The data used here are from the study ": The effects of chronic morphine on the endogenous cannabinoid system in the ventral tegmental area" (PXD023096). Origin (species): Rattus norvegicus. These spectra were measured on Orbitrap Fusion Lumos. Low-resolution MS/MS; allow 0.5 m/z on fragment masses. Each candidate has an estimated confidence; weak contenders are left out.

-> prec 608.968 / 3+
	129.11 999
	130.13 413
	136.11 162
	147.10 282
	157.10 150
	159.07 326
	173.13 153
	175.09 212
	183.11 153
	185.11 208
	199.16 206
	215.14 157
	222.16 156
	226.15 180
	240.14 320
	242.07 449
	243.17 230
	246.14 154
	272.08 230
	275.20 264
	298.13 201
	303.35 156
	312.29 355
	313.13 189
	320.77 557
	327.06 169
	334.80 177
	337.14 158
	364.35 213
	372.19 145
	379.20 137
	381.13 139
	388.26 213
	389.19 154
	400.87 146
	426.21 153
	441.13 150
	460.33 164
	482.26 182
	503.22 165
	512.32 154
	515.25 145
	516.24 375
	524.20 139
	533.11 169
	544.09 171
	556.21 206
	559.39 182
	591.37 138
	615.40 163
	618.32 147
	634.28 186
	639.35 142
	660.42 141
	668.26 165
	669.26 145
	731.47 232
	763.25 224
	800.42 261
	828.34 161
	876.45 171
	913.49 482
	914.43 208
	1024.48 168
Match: EKNQWQLS(ph)LDDLKK (99%)
Mods: phosphorylation on S8 | Chemical formula: C77H126N21O28P | Theoretical neutral mass: 1823.8819 Da | Share of listed intensity explained: 32% | Protein: 2',3'-cyclic-nucleotide 3'-phosphodiesterase (Cnp, P13233) | Location: 162-175 | Measured neutral mass: 1823.882 Da | Stretches of unproven order: E1-N3, Q4-S8
Fragment assignments:
	129.11 999 "y1-H2O"
	130.13 413 "?"
	136.11 162 "?"
	147.10 282 "y1"
	157.10 150 "?"
	159.07 326 "imm W"
	173.13 153 "?"
	175.09 212 "?"
	183.11 153 "?"
	185.11 208 "?"
	199.16 206 "?"
	215.14 157 "?"
	222.16 156 "?"
	226.15 180 "?"
	240.14 320 "b2-H2O"
	242.07 449 "?"
	243.17 230 "?"
	246.14 154 "?"
	272.08 230 "?"
	275.20 264 "y2"
	298.13 201 "?"
	303.35 156 "?"
	312.29 355 "?"
	313.13 189 "?"
	320.77 557 "?"
	327.06 169 "?"
	334.80 177 "?"
	337.14 158 "?"
	364.35 213 "?"
	372.19 145 "b3"
	379.20 137 "?"
	381.13 139 "?"
	388.26 213 "y3"
	389.19 154 "?"
	400.87 146 "y7-H3PO4++"
	426.21 153 "?"
	441.13 150 "?"
	460.33 164 "?"
	482.26 182 "b4-H2O"
	503.22 165 "y4"
	512.32 154 "?"
	515.25 145 "?"
	516.24 375 "?"
	524.20 139 "?"
	533.11 169 "?"
	544.09 171 "?"
	556.21 206 "?"
	559.39 182 "?"
	591.37 138 "?"
	615.40 163 "?"
	618.32 147 "y5"
	634.28 186 "?"
	639.35 142 "?"
	660.42 141 "?"
	668.26 165 "b5-H2O"
	669.26 145 "?"
	731.47 232 "y6"
	763.25 224 "?"
	800.42 261 "y7-H3PO4"
	828.34 161 "?"
	876.45 171 "?"
	913.49 482 "y8-H3PO4"
	914.43 208 "y8-H3PO4 13C"
	1024.48 168 "?"